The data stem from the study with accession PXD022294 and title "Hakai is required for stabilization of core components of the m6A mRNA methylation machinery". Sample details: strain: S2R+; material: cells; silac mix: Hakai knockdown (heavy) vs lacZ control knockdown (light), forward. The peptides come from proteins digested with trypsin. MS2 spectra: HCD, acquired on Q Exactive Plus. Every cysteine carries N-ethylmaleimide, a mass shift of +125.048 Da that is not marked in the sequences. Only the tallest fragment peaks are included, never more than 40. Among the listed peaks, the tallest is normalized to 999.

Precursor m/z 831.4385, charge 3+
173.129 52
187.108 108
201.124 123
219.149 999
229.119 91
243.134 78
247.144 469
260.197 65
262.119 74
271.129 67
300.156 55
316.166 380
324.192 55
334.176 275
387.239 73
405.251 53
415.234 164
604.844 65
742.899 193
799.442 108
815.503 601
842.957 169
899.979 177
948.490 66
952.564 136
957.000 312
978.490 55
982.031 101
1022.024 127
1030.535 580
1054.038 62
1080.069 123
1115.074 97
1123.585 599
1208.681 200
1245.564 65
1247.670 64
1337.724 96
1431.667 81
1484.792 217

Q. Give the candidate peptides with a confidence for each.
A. FVSVFNNSIFEGAQHPPTFLLK (prob. 99%)

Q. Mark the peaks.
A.
260.197 y2
815.503 y7
952.564 y8
1208.681 y11
604.844 y11++
1337.724 y12
1484.792 y13
742.899 y13++
799.442 y14++
842.957 y15++
899.979 y16++
957.000 y17++
1030.535 y18++
1080.069 y19++
1123.585 y20++
247.144 b2
334.176 b3
948.490 y17-NH3++
1022.024 y18-NH3++
1115.074 y20-NH3++
316.166 b3-H2O
415.234 b4-H2O
219.149 a2
173.129 internal-SI-CO
187.108 internal-VS
201.124 internal-SI
262.119 internal-FN

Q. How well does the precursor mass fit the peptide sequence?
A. Computed m/z 831.4373, giving +1.5 ppm error.